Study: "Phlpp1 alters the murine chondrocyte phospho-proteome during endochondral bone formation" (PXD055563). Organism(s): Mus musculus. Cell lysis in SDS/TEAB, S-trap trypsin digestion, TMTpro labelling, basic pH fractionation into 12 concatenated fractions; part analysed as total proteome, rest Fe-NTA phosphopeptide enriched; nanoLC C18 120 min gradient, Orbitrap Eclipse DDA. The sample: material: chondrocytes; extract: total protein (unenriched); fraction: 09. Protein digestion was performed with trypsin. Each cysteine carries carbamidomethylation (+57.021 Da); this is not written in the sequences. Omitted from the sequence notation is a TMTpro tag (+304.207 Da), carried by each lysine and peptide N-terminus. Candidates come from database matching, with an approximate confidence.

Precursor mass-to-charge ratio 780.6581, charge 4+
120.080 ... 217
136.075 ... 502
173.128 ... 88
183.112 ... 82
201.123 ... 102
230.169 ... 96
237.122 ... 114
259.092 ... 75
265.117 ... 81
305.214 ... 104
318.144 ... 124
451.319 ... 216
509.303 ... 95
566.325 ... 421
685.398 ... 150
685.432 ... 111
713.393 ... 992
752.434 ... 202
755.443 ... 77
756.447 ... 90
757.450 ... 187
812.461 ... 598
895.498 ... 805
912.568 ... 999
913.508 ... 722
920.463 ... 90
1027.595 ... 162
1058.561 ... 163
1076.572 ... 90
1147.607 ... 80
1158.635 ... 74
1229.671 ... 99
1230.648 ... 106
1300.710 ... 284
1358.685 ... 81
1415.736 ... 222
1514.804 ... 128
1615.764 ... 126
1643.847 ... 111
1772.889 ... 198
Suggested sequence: GFGFVTYATVEEVDAAMN[Deamidated]ARPHK
Confidence in the match: confident
Other contenders: none
Elemental formula: C128[13C]14H217N31[15N]4O41S | Cleavages seen: 18 of 22 | Protein match: Heterogeneous nuclear ribonucleoprotein A1 (Hnrnpa1, P49312) | Residues: 56-78 | Taxon: Mus musculus | Order taken from the database: G1-F2, T9-V10, A19-R20, P21-H22
Peak identities: 451.32 y1 | 685.43 y3 | 912.57 y5 | 1027.60 y6 | 1158.64 y7 | 1229.67 y8 | 1300.71 y9 | 1415.74 y10 | 1514.80 y11 | 1643.85 y12 | 1772.89 y13 | 509.30 b2 | 566.33 b3 | 713.39 b4 | 812.46 b5 | 913.51 b6 | 1076.57 b7 | 1147.61 b8 | 895.50 b6-H2O | 1058.56 b7-H2O | 1230.65 b9-H2O | 685.40 a4 | 173.13 internal VT-CO | 183.11 internal VT-H2O | 201.12 internal VT | 237.12 internal TY-CO | 259.09 internal EE | 265.12 internal TY | 120.08 immonium F | 136.08 immonium Y | 305.21 cleaved tag